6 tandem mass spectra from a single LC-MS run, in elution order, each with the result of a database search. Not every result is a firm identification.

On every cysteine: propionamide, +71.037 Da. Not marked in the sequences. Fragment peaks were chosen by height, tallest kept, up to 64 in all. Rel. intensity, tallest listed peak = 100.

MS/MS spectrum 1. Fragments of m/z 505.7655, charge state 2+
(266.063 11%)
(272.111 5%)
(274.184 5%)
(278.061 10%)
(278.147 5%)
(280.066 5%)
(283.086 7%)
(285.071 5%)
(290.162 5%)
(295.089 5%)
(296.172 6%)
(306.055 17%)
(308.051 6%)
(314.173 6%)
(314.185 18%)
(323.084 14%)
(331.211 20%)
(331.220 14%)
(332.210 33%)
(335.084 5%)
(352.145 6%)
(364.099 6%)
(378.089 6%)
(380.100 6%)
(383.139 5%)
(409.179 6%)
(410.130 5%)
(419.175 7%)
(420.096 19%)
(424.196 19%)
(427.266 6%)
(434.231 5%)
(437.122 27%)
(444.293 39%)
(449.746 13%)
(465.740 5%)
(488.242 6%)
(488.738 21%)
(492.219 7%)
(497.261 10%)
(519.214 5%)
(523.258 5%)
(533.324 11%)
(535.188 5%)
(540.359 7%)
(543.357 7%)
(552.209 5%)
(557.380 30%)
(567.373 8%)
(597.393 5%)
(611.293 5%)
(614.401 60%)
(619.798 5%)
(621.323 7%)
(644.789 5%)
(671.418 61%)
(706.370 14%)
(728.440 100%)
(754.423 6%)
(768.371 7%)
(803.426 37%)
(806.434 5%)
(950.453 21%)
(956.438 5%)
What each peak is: no assignments
Leading candidate: no reliable match

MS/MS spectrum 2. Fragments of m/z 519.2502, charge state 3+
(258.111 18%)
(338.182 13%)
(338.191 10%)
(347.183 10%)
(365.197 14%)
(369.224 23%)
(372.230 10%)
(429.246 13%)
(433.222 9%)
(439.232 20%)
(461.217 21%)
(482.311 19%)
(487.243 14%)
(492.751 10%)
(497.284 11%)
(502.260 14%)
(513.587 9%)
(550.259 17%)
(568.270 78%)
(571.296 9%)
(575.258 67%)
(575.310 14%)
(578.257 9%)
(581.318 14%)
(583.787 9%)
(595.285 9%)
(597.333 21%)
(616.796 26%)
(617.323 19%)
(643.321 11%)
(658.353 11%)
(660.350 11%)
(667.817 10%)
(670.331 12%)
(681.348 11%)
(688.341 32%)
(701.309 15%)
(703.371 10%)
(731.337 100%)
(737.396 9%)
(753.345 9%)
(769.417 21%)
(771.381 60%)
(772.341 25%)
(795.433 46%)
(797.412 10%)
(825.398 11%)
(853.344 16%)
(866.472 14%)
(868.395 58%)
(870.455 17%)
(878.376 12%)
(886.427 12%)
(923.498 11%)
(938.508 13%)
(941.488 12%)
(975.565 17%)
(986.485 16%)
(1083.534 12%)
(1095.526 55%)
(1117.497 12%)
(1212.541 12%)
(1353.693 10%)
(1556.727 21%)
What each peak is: no assignments
Leading candidate: none found

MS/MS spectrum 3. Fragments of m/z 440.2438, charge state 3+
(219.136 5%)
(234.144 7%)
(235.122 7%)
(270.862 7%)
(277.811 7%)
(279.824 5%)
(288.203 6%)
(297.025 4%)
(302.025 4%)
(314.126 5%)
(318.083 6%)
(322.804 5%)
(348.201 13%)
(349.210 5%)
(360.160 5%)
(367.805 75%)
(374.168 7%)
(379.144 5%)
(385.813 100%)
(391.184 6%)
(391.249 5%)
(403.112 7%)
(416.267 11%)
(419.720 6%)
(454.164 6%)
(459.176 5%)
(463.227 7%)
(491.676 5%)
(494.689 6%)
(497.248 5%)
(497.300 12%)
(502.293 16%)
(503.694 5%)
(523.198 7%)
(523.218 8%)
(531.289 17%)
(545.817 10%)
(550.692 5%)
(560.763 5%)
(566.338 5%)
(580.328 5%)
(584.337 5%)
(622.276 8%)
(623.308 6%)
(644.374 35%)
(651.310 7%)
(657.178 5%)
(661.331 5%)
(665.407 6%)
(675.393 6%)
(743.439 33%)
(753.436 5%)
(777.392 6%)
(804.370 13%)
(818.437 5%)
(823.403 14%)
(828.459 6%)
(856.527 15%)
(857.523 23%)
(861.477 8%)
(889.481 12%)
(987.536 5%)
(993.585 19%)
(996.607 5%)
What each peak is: no assignments
Leading candidate: unassigned

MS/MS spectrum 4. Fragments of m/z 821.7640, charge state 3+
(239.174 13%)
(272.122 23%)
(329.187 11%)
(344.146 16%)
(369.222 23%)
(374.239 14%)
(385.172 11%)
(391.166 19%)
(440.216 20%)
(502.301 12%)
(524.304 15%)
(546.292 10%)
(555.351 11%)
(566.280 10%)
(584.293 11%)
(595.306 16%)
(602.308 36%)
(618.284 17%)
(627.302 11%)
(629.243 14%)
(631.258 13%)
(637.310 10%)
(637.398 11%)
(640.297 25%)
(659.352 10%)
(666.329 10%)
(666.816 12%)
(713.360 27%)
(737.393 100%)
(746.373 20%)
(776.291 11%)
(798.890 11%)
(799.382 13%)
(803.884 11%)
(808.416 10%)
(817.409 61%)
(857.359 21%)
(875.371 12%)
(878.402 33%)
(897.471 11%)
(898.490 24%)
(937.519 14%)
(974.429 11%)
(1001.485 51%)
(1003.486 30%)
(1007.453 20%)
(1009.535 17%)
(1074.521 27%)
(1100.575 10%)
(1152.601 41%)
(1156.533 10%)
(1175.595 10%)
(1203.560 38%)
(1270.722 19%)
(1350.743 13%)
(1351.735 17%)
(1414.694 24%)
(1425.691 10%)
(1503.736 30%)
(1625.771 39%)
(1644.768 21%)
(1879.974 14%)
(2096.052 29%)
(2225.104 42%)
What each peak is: 713.360 b6, 595.306 y13-NH3++, 1425.691 b13, 1175.595 y23++, 659.352 y14-NH3++
Leading candidate: LEGERQGDLMQAPGLPGSPAPQSK (40%) or DVMVVGCVASVNPRITRWFSR (20%)

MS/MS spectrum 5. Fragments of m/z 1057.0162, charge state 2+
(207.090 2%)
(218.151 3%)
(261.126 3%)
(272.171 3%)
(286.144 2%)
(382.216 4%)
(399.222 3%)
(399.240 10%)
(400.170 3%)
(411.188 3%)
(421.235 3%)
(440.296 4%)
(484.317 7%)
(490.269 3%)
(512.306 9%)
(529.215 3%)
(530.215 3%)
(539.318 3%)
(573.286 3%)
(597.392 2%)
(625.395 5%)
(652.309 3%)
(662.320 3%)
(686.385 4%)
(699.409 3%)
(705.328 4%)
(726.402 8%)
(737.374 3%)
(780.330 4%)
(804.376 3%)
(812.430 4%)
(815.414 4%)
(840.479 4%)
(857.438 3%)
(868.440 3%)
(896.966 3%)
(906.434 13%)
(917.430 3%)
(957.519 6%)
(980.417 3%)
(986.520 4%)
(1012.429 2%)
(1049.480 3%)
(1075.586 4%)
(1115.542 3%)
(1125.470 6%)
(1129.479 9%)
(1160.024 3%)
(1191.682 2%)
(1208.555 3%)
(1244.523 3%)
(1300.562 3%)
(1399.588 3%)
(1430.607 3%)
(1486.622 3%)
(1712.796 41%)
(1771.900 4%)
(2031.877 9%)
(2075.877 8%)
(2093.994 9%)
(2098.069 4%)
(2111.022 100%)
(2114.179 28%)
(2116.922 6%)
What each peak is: no assignments
Leading candidate: unknown

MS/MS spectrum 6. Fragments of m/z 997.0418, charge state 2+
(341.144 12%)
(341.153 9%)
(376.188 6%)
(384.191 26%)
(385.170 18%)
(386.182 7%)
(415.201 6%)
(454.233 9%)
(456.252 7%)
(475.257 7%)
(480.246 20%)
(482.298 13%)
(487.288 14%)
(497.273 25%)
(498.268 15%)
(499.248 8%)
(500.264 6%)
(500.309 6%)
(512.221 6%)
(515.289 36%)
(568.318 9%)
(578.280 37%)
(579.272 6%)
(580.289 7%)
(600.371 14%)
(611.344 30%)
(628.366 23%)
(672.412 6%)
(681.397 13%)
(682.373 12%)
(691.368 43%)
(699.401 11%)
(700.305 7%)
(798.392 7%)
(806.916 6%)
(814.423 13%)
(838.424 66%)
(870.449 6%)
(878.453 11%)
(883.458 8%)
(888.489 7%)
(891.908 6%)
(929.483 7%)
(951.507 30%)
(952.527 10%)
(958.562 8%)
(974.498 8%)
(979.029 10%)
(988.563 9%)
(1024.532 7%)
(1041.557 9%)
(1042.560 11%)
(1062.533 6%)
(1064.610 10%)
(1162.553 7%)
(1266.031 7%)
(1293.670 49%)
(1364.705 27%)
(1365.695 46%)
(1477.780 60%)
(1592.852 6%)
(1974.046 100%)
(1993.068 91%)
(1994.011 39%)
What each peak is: no assignments
Leading candidate: unknown

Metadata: This one is from Homo sapiens. Experimental condition: material: cerebral cortex; clinical group: Alzheimer disease; extract: sarkosyl-insoluble fraction. The enzyme used for digestion was trypsin. The peptides were measured on timsTOF Pro.